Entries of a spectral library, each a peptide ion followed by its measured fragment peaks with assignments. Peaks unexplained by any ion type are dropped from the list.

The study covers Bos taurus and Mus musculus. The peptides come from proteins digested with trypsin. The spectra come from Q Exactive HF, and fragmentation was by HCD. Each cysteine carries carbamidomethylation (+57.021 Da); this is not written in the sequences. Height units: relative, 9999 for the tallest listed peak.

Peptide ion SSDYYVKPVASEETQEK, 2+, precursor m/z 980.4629
136.08 : 1357 = Y immonium
228.17 : 567 = int(VK)
230.11 : 316 = int(TQ)
235.14 : 301 = int(YV-CO)
251.10 : 592 = int(DY-CO)
258.14 : 622 = y2-H2O
263.14 : 322 = int(YV)
268.16 : 309 = int(PVA)
272.09 : 1074 = b3-H2O
276.15 : 461 = y2
279.10 : 445 = int(DY)
290.10 : 3361 = b3
299.14 : 732 = int(YY-CO)
327.13 : 1059 = int(YY)
366.13 : 350 = int(SDY)
386.20 : 382 = y3-H2O
387.19 : 584 = y3-NH3
404.21 : 320 = y3
425.17 : 2079 = a4
435.15 : 612 = b4-H2O
442.16 : 721 = int(DYY)
453.16 : 2719 = b4
505.26 : 1254 = y4
529.19 : 278 = int(SDYY)
559.27 : 302 = y10^2
588.23 : 1736 = a5
598.21 : 1144 = b5-H2O
613.28 : 496 = int(PVASEE)
616.22 : 2536 = b5
623.32 : 429 = y11^2
634.31 : 778 = y5
687.30 : 358 = a6
697.28 : 396 = b6-H2O
715.29 : 804 = b6
754.38 : 281 = y13^2
763.34 : 401 = y6
850.38 : 933 = y7
921.41 : 1257 = y8
971.44 : 770 = precursor-H2O^2
1020.48 : 521 = y9
1099.53 : 1330 = y10-H2O
1100.51 : 374 = y10-NH3
1117.54 : 9999 = y10
1227.62 : 541 = y11-H2O
1245.63 : 3252 = y11
1344.70 : 1556 = y12
1455.65 : 303 = b13
1507.76 : 669 = y13
Probability correct: 99%

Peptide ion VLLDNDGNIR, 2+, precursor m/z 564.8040
86.10 : 9623 = L/I immonium
175.12 : 1799 = y1
185.16 : 9999 = a2
199.18 : 1739 = int(LL-CO)
201.12 : 611 = int(LD-CO)
213.16 : 5644 = b2
227.18 : 665 = int(LL)
229.12 : 842 = int(LD)
288.20 : 363 = y2
459.27 : 4458 = y4
574.30 : 804 = y5
671.31 : 442 = y6-NH3
688.34 : 4729 = y6
786.34 : 583 = y7-NH3
803.36 : 5327 = y7
898.44 : 472 = y8-H2O
899.42 : 554 = y8-NH3
916.45 : 6493 = y8
Probability correct: 99%

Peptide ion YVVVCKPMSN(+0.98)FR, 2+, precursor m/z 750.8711
120.08 : 290 = F immonium
133.04 : 552 = C(cam) immonium
136.08 : 1671 = Y immonium
171.15 : 596 = int(VV-CO)
175.12 : 1066 = y1
199.14 : 388 = int(VV)
235.14 : 3501 = a2
260.10 : 753 = int(VC)
263.14 : 4792 = b2
289.13 : 1384 = int(CK)
322.19 : 9999 = y2
362.21 : 1908 = b3
461.27 : 326 = b4
520.74 : 363 = y8^2
880.43 : 872 = y7
1023.43 : 327 = y8-NH3
1040.46 : 1695 = y8
1139.54 : 1317 = y9
1238.59 : 647 = y10
Probability correct: 99%